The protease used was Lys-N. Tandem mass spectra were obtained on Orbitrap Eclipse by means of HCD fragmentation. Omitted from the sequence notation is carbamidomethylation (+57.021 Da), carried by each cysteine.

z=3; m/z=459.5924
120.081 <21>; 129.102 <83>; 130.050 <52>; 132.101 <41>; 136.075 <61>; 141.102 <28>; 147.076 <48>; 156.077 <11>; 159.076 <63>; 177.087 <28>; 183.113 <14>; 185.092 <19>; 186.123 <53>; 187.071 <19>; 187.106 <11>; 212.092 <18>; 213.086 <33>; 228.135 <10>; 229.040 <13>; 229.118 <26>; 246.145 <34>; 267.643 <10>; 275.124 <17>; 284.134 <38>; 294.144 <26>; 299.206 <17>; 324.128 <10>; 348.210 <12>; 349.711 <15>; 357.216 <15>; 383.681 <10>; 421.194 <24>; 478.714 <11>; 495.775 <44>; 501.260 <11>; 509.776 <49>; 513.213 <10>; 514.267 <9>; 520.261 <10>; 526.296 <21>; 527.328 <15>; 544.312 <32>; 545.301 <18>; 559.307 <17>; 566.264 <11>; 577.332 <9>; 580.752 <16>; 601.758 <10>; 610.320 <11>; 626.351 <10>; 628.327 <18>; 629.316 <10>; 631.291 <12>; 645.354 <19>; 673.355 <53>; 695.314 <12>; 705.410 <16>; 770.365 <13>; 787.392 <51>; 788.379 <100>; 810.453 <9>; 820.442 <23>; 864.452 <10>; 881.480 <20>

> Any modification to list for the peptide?
No reportable modification.

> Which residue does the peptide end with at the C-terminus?
Glutamine, written Q.

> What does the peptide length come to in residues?
12 residues long.

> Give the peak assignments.
130.050	y1-NH3
509.776	b9^2
147.076	y1
881.480	b8
559.307	b10^2
527.328	b4
348.210	b6^2
501.260	b9-NH3^2
864.452	b8-NH3

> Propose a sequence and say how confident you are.
KRIEPADAHVLQ, 99%

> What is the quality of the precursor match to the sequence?
The calculated value is m/z 459.5930, and the resulting error is -1.3 ppm.

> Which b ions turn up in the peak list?
b4, b6, b8, b9 and b10.